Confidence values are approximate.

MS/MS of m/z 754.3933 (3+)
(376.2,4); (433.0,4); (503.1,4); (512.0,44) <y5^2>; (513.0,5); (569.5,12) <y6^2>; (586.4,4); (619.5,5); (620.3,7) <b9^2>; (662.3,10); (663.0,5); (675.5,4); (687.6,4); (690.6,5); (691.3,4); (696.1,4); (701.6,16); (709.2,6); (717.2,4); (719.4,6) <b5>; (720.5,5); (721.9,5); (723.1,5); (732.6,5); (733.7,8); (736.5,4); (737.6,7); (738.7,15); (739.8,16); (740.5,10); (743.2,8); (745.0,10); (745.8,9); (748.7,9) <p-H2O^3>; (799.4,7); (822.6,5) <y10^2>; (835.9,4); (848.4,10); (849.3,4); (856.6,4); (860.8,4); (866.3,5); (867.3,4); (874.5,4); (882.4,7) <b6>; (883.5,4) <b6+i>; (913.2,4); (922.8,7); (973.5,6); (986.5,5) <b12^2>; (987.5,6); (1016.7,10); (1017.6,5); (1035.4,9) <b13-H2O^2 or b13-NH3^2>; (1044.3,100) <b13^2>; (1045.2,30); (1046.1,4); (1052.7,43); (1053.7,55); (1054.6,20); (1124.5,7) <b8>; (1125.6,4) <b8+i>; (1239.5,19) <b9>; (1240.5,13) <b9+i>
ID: [TMT6plex]-STLSTYLEDC[Nethylmaleimide]K[TMT6plex]FDR, 99%
Modifications: a TMT 6/10/11-plex tag on the N-terminus, N-ethylmaleimide on C10 and a TMT 6/10/11-plex tag on K11
Cleavages seen: 7 of 13
Source protein: COMM domain-containing protein 3 (Commd3, Q63829)
Taxon: Mus musculus
Observed mass: 2260.158 Da

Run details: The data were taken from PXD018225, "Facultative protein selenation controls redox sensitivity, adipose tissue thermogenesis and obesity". Sample species: Mus musculus. Peptides were generated by digestion with trypsin. Mass spectrometer: LTQ Orbitrap Velos. Fragmentation method: CID. The fragment scans are low resolution (about ±0.5 m/z).